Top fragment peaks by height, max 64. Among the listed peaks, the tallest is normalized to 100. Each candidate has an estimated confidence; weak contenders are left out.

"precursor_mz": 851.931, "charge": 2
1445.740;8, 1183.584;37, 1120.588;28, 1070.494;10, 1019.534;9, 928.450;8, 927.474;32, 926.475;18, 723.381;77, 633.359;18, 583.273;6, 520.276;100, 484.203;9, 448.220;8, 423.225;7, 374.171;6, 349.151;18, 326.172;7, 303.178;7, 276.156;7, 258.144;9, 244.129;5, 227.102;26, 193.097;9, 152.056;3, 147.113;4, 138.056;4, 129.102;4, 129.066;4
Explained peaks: 147.11 -> y1 +K, 276.16 -> y2 +E, 423.23 -> y3 +F, 520.28 -> y4 +P, 633.36 -> y5 +I, 1019.53 -> y8 +KEE, 1120.59 -> y9 +T, 1445.74 -> y12 +PEV, 723.38 -> y12 2+, 129.07 -> b2 +AG, 484.20 -> b5 +EPE, 583.27 -> b6 +V, 1070.49 -> b10, 1183.58 -> b11 +I, 129.10 -> y1-H2O, 258.14 -> y2-H2O, 227.10 -> int(EP), 326.17 -> int(PEV), 374.17 -> int(PFE)
Hits: {"AGEPEVTKEEIPFEK": "99%"}
Modifications: none
Intensity explained: 77%
Observed mass: 1701.847 Da

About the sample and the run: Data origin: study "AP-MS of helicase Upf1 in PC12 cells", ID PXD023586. Protease: trypsin. Which instrument and fragmentation? Q Exactive and HCD.